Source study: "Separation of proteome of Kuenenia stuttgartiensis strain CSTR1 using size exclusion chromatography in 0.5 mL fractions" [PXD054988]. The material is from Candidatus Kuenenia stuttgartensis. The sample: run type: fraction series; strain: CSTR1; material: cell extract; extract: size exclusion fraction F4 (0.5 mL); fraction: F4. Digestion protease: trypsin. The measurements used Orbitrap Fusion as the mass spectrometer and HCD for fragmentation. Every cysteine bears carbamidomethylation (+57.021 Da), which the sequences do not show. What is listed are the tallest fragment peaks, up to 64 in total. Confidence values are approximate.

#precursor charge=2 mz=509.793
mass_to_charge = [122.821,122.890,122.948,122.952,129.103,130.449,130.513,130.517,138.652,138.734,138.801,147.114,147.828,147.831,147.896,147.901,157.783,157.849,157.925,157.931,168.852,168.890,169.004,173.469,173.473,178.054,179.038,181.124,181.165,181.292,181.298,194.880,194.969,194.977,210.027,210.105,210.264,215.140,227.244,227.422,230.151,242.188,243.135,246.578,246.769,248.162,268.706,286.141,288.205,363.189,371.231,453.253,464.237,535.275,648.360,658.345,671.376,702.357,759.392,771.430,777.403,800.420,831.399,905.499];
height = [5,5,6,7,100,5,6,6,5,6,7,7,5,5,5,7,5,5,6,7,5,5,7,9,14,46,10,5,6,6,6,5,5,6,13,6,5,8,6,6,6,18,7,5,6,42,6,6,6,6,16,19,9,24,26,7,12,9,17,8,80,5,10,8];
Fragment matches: 147.114 y1, 248.162 y2, 363.189 y3, 464.237 y4, 535.275 y5, 648.360 y6, 777.403 y7, 905.499 y8, 453.253 y8++, 242.188 b2, 371.231 b3, 771.430 b7, 129.103 y1-H2O, 230.151 y2-H2O, 759.392 y7-H2O
Candidate peptides:
#1 LKEIATDTK (very strong)
Molecular formula: C44H79N11O16
Monoisotopic mass: 1017.5706 Da
Intensity explained: 52%
Bond coverage: 8 of 8
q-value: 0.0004
Protein: Methyl-accepting chemotaxis protein-like protein (mcp, Q1PXN8)
Position in protein: 438-446
Protein's organism: Kuenenia stuttgartiensis
Observed mass: 1017.571 Da